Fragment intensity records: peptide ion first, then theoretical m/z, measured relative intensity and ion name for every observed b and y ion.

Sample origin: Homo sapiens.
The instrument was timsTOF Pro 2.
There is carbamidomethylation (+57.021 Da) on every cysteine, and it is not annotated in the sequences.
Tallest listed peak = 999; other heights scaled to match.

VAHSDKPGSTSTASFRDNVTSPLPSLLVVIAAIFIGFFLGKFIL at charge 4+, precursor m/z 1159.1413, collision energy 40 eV
	peak 392.254 I=194 y3
	peak 510.231 I=328 b5
	peak 520.349 I=820 y4
	peak 577.371 I=820 y5
	peak 638.326 I=373 b6
	peak 651.386 I=328 y11++
	peak 737.352 I=671 b15++
	peak 1041.613 I=999 y9
	peak 1067.512 I=641 b11
	peak 1154.697 I=895 y10
	peak 1178.580 I=388 b23++
	peak 1270.622 I=164 b25++
	peak 1338.811 I=343 y25++

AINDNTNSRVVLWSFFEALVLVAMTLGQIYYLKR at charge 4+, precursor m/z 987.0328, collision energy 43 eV
	peak 416.298 I=571 y3
	peak 493.736 I=371 b9++
	peak 528.241 I=157 b5
	peak 543.270 I=628 b10++
	peak 577.340 I=999 y9++
	peak 579.361 I=542 y4
	peak 592.805 I=699 b11++
	peak 627.864 I=371 y10++
	peak 649.347 I=514 b12++
	peak 728.903 I=157 y12++
	peak 742.386 I=157 b13++
	peak 742.425 I=143 y5
	peak 743.332 I=357 b7
	peak 778.437 I=328 y13++
	peak 834.979 I=185 y14++
	peak 855.509 I=500 y6
	peak 884.513 I=628 y15++
	peak 941.055 I=385 y16++
	peak 983.567 I=342 y7
	peak 986.465 I=385 b9
	peak 1033.010 I=143 b18++
	peak 1040.589 I=157 y8
	peak 1041.095 I=371 y18++
	peak 1114.629 I=956 y19++
	peak 1139.087 I=157 b20++
	peak 1184.602 I=157 b11
	peak 1188.163 I=342 y20++
	peak 1231.679 I=942 y21++
	peak 1254.720 I=157 y10
	peak 1280.682 I=500 b23++
	peak 1297.686 I=814 b12
	peak 1324.719 I=457 y22++
	peak 1381.261 I=371 y23++
	peak 1385.761 I=371 y11
	peak 1456.798 I=285 y12
	peak 1480.330 I=414 y25++
	peak 1483.765 I=671 b13
	peak 1555.866 I=143 y13

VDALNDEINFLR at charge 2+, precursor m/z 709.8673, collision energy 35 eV
	peak 215.103 I=375 b2
	peak 286.140 I=999 b3
	peak 288.203 I=241 y2
	peak 399.224 I=277 b4
	peak 435.271 I=277 y3
	peak 513.267 I=82 b5
	peak 549.314 I=856 y4
	peak 628.294 I=200 b6
	peak 662.398 I=555 y5
	peak 757.336 I=86 b7
	peak 791.441 I=257 y6
	peak 870.420 I=82 b8
	peak 906.468 I=734 y7
	peak 1020.511 I=962 y8
	peak 1131.532 I=82 b10
	peak 1133.595 I=265 y9
	peak 1204.632 I=45 y10
	peak 1319.659 I=151 y11

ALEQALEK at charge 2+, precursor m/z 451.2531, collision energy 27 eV
	peak 276.155 I=490 y2
	peak 314.171 I=646 b3
	peak 389.239 I=362 y3
	peak 442.230 I=284 b4
	peak 460.277 I=715 y4
	peak 588.335 I=118 y5
	peak 717.378 I=999 y6
	peak 830.462 I=637 y7

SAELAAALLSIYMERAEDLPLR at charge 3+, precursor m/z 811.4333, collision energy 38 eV
	peak 288.119 I=840 b3
	peak 401.203 I=670 b4
	peak 472.240 I=999 b5
	peak 485.277 I=431 y8++
	peak 498.340 I=965 y4
	peak 543.277 I=329 b6
	peak 613.367 I=352 y5
	peak 614.314 I=715 b7
	peak 615.319 I=613 y10++
	peak 696.851 I=522 y11++
	peak 727.398 I=114 b8
	peak 742.409 I=272 y6
	peak 753.393 I=704 y12++
	peak 796.909 I=443 y13++
	peak 840.483 I=261 b9
	peak 853.451 I=908 y14++
	peak 909.993 I=976 y15++
	peak 910.467 I=114 b17++
	peak 927.515 I=114 b10
	peak 945.511 I=534 y16++
	peak 969.548 I=465 y8
	peak 981.030 I=261 y17++
	peak 1016.548 I=465 y18++
	peak 1073.090 I=624 y19++
	peak 1392.694 I=284 y11
	peak 1463.745 I=125 b14

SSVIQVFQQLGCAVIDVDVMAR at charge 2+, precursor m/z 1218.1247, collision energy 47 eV
	peak 274.140 I=310 b3
	peak 377.197 I=352 y3
	peak 515.282 I=295 b5
	peak 591.292 I=999 y5
	peak 614.351 I=310 b6
	peak 690.360 I=281 y6
	peak 761.419 I=689 b7
	peak 805.387 I=183 y7
	peak 889.478 I=141 b8
	peak 1017.540 I=141 y9
	peak 1130.620 I=352 b10
	peak 1418.713 I=324 y13
	peak 1517.778 I=141 b14
	peak 1546.772 I=352 y14

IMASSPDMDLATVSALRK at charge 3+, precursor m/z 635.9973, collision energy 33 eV
	peak 245.132 I=401 b2
	peak 287.687 I=188 y5++
	peak 303.214 I=573 y2
	peak 387.745 I=434 y7++
	peak 416.298 I=279 y3
	peak 487.335 I=319 y4
	peak 490.233 I=344 b5
	peak 537.319 I=319 y10++
	peak 574.367 I=876 y5
	peak 673.436 I=426 y6
	peak 702.313 I=434 b7
	peak 708.879 I=401 y13++
	peak 752.395 I=565 y14++
	peak 774.483 I=999 y7
	peak 795.911 I=631 y15++
	peak 831.430 I=459 y16++
	peak 845.520 I=884 y8
	peak 896.950 I=450 y17++
	peak 958.604 I=459 y9
	peak 1073.631 I=197 y10
	peak 1204.672 I=336 y11
	peak 1319.699 I=491 y12
	peak 1416.752 I=303 y13

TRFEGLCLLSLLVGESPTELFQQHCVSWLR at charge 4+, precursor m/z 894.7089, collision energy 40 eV
	peak 474.282 I=266 y3
	peak 489.247 I=677 b8++
	peak 545.789 I=266 b9++
	peak 561.314 I=488 y4
	peak 589.305 I=533 b10++
	peak 591.289 I=500 b5
	peak 645.847 I=477 b11++
	peak 660.383 I=255 y5
	peak 702.389 I=666 b12++
	peak 704.373 I=422 b6
	peak 737.375 I=599 y11++
	peak 820.413 I=355 y6
	peak 852.420 I=122 y13++
	peak 864.403 I=122 b7
	peak 900.946 I=744 y14++
	peak 944.462 I=222 y15++
	peak 957.472 I=677 y7
	peak 977.487 I=766 b8
	peak 1008.983 I=444 y16++
	peak 1037.494 I=999 y17++
	peak 1087.028 I=599 y18++
	peak 1090.571 I=444 b9
	peak 1108.585 I=111 b20++
	peak 1143.570 I=433 y19++
	peak 1177.603 I=255 b10
	peak 1213.589 I=255 y9
	peak 1290.688 I=544 b11
	peak 1300.171 I=278 y22++
	peak 1360.658 I=111 y10
	peak 1403.771 I=233 b12
	peak 1473.742 I=233 y11
	peak 1559.861 I=488 b14

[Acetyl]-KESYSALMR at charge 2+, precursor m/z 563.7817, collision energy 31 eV
	peak 306.159 I=234 y2
	peak 419.243 I=259 y3
	peak 490.281 I=444 y4
	peak 577.313 I=999 y5
	peak 740.376 I=339 y6
	peak 827.408 I=481 y7
	peak 956.451 I=351 y8

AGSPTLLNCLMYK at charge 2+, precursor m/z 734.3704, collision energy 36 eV
	peak 310.176 I=159 y2
	peak 313.151 I=253 b4
	peak 414.198 I=166 b5
	peak 441.217 I=550 y3
	peak 527.282 I=326 b6
	peak 554.301 I=427 y4
	peak 640.366 I=181 b7
	peak 714.331 I=188 y5
	peak 828.374 I=405 y6
	peak 914.440 I=355 b9
	peak 941.458 I=999 y7
	peak 1054.542 I=391 y8
	peak 1155.590 I=369 y9
	peak 1252.643 I=94 y10
	peak 1321.628 I=188 b12
	peak 1339.675 I=174 y11

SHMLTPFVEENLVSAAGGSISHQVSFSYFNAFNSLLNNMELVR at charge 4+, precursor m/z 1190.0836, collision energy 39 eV
	peak 175.119 I=616 y1
	peak 274.187 I=323 y2
	peak 387.271 I=346 y3
	peak 469.223 I=83 b4
	peak 494.766 I=368 y8++
	peak 516.314 I=999 y4
	peak 570.270 I=353 b5
	peak 594.824 I=368 y10++
	peak 647.354 I=210 y5
	peak 761.397 I=188 y6
	peak 875.440 I=473 y7
	peak 892.438 I=195 b17++
	peak 964.465 I=436 b19++
	peak 988.524 I=83 y8
	peak 1101.609 I=83 y9
	peak 1183.086 I=360 y20++
	peak 1188.641 I=83 y10
	peak 1197.081 I=503 b23++
	peak 1246.616 I=526 b24++
	peak 1247.115 I=158 y21++
	peak 1290.132 I=233 b25++
	peak 1302.683 I=90 y11
	peak 1359.161 I=210 y23++
	peak 1363.666 I=75 b26++
	peak 1407.182 I=278 b27++
	peak 1415.703 I=75 y24++
	peak 1449.752 I=376 y12
	peak 1487.729 I=105 y26++
	peak 1630.793 I=218 y30++
	peak 1634.832 I=90 y14
	peak 1655.810 I=240 b15

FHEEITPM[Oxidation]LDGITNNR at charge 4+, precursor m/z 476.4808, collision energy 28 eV
	peak 337.683 I=676 y6++
	peak 501.223 I=738 b8++
	peak 504.252 I=999 y4
	peak 543.220 I=722 b4
	peak 617.337 I=154 y5
	peak 674.358 I=154 y6
	peak 680.848 I=876 y12++

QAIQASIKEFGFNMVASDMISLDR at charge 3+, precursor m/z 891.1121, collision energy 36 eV
	peak 290.146 I=525 y2
	peak 512.283 I=128 b5
	peak 553.779 I=538 y10++
	peak 603.346 I=320 y5
	peak 717.872 I=589 b13++
	peak 734.387 I=128 y6
	peak 783.393 I=307 b14++
	peak 840.494 I=410 b8
	peak 849.413 I=269 y7
	peak 936.445 I=474 y8
	peak 969.536 I=166 b9
	peak 1007.483 I=423 y9
	peak 1034.995 I=333 b19++
	peak 1106.551 I=154 y10
	peak 1116.045 I=999 y20++
	peak 1116.605 I=845 b10
	peak 1180.075 I=589 y21++
	peak 1191.595 I=692 b22++
	peak 1236.617 I=320 y22++
	peak 1237.592 I=371 y11
	peak 1498.703 I=269 y13